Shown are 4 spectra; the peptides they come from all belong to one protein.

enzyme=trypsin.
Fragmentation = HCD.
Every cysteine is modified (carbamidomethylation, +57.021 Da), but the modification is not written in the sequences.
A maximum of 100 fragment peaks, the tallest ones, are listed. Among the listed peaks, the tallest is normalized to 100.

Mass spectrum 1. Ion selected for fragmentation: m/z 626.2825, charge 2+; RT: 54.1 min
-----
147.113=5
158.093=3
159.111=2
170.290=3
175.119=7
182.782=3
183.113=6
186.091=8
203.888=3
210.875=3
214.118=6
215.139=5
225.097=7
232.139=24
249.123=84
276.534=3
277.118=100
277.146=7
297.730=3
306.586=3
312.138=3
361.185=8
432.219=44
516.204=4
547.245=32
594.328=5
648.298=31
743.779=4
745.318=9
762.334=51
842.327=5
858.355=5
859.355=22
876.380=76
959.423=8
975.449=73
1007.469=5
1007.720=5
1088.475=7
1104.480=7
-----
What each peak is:
  158.093 y1-17
  175.119 y1
  214.118 internal VN
  232.139 y2
  249.123 a2
  277.118 b2
  361.185 y3
  432.219 y4
  547.245 y5
  648.298 y6
  745.318 y7-17
  762.334 y7
  859.355 y8-17
  876.380 y8
  975.449 y9
  1104.480 y10
Proposed peptide: FEVNNTDAEGR
P(correct): 99%

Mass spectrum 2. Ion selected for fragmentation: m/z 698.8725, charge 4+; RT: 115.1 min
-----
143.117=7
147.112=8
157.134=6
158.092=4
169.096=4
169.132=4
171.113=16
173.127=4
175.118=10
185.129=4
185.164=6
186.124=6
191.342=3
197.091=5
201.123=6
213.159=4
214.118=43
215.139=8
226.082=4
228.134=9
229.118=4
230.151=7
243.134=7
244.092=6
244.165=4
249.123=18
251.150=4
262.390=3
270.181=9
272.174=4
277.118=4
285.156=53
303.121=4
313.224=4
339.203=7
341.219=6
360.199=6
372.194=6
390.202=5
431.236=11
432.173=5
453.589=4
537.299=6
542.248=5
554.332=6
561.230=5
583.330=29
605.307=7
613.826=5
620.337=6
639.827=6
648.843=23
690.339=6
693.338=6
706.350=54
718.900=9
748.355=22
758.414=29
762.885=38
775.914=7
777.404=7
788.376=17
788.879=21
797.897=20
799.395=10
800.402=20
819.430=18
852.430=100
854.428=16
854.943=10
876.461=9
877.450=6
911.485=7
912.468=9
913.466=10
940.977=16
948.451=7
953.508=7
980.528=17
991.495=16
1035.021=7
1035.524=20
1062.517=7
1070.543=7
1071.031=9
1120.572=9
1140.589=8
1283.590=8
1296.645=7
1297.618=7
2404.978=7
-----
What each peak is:
  143.117 internal AV-28
  158.092 y1-17
  171.113 internal AV
  175.118 y1
  185.164 internal LV-28
  186.124 a2
  197.091 b2-17
  201.123 internal IN(+0.98)-28
  213.159 internal LV
  214.118 b2
  226.082 internal EN-18
  228.134 internal NL
  229.118 internal IN(+0.98)
  230.151 internal TK
  244.092 internal EN
  270.181 internal VGL
  285.156 b3
  341.219 internal NLI
  432.173 internal STEN
  537.299 b6-17
  554.332 b6
  583.330 y5
  620.337 y12^2
  639.827 y13-18^2
  648.843 y13^2
  690.339 y20^3
  706.350 y14^2
  762.885 y15^2
  819.430 y16^2
  852.430 y8
  876.461 y17^2
  940.977 y18^2
  980.528 y9
  991.495 y19^2
  1035.021 y20^2
  1070.543 y21^2
  1296.645 y13
Proposed peptide: VNAVGLVASTENLIN(+0.98)GSATKPGDVHTAR
P(correct): 99%

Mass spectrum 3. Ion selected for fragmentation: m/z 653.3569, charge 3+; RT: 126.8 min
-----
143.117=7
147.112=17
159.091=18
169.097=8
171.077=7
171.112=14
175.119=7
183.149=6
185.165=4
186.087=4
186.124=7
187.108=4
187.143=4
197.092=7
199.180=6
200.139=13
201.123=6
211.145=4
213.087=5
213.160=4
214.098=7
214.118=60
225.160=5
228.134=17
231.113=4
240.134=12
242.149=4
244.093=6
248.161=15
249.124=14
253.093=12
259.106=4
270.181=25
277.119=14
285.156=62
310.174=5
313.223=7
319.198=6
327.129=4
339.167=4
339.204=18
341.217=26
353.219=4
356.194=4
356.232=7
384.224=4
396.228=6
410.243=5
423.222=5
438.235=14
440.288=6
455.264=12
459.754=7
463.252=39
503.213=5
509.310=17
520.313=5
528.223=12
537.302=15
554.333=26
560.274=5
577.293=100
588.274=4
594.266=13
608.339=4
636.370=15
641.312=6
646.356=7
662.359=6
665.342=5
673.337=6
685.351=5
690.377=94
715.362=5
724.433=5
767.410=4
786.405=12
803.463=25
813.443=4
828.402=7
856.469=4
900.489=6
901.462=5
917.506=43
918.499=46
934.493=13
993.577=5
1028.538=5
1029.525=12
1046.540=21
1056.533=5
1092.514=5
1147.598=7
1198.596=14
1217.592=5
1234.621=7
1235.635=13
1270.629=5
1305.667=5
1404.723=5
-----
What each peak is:
  143.117 internal AV-28
  147.112 y1
  171.112 internal AV
  185.165 internal LV-28
  186.087 internal NA
  186.124 a2
  197.092 b2-17
  200.139 internal NL-28
  213.160 internal LV
  214.118 b2
  228.134 internal NL
  244.093 internal EN
  248.161 y2
  259.106 internal NGS
  270.181 internal VGL
  285.156 b3
  319.198 y3
  341.217 internal NLI
  356.232 a4
  384.224 b4
  455.264 internal NLIN
  463.252 y5
  537.302 b6-17
  554.333 b6
  560.274 y6-17
  577.293 y6
  636.370 b7-17
  690.377 y7
  724.433 b8
  803.463 y8
  900.489 y9-17
  917.506 y9
  1028.538 y10-18
  1029.525 y10-17
  1046.540 y10
  1147.598 y11
  1217.592 y12-17
  1234.621 y12
  1305.667 y13
  1404.723 y14
Proposed peptide: VNAVGLVASTENLINGSATK
P(correct): 99%

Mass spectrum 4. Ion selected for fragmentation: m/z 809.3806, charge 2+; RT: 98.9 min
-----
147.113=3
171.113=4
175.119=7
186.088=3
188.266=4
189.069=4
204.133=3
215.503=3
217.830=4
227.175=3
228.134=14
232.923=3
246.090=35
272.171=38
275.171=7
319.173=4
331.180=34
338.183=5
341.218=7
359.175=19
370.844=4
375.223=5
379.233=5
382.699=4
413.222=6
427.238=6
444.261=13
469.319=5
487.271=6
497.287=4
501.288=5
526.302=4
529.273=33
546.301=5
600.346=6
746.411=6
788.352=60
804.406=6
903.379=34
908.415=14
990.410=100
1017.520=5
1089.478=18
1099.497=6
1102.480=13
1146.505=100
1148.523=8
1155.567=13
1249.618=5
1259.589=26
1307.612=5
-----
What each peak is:
  171.113 internal GL
  175.119 y1
  189.069 b2
  227.175 internal LL
  228.134 internal GGL
  246.090 b3
  272.171 y2
  331.180 a4
  341.218 internal GGLL
  359.175 b4
  788.352 y7
  903.379 y8
  990.410 y9
  1089.478 b12
  1146.505 y11
  1259.589 y12
Proposed peptide: MGGLLGVSN(+0.98)GSDQEPR
P(correct): 99%

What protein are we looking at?
Probable cytosol aminopeptidase (pepA, Q6MH10, Bdellovibrio bacteriovorus).

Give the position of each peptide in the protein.
MGGLLGVSNGSDQEPR (229-244), VNAVGLVASTENLINGSATK (309-328), VNAVGLVASTENLINGSATKPGDVHTAR (309-336), FEVNNTDAEGR (341-351).

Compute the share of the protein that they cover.
11% of the protein: 55 of 500 residues.